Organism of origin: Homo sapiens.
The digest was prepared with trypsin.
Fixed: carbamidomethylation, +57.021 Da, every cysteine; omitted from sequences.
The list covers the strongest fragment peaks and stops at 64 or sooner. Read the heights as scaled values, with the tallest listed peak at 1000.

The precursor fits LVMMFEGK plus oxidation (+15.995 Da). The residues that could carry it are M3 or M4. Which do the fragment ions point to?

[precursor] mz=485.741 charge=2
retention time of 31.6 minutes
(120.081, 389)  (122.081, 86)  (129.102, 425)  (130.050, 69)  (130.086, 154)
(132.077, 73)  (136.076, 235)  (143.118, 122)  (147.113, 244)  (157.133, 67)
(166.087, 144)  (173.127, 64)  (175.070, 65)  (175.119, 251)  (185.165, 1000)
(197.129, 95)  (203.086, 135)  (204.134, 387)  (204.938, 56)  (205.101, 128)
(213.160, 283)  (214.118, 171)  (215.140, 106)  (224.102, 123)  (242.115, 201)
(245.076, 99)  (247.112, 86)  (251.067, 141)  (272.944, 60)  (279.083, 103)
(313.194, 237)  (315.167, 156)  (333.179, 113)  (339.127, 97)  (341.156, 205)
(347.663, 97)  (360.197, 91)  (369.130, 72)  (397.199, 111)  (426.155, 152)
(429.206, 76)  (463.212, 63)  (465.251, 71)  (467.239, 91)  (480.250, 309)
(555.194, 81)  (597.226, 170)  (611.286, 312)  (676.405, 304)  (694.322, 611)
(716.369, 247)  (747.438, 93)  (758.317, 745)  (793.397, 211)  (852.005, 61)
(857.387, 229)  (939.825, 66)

It is M3, and not M4, that fits b3 at 360.197 and y5 at 611.286. Result: site M3, LVM(+15.99)MFEGK.

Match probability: 99%
Peaks accounted for: 147.113 -> y1, 204.134 -> y2, 333.179 -> y3, 480.250 -> y4, 611.286 -> y5, 758.317 -> y6, 857.387 -> y7, 429.206 -> y7++, 213.160 -> b2, 360.197 -> b3, 129.102 -> y1-H2O, 130.086 -> y1-NH3, 315.167 -> y3-H2O, 463.212 -> y4-NH3, 694.322 -> y6-CH4SO, 793.397 -> y7-CH4SO, 397.199 -> y7-CH4SO++, 185.165 -> a2, 247.112 -> internal VM(+15.99), 279.083 -> internal M(+15.99)M, 426.155 -> internal M(+15.99)MF, 555.194 -> internal M(+15.99)MFE, 120.081 -> F immonium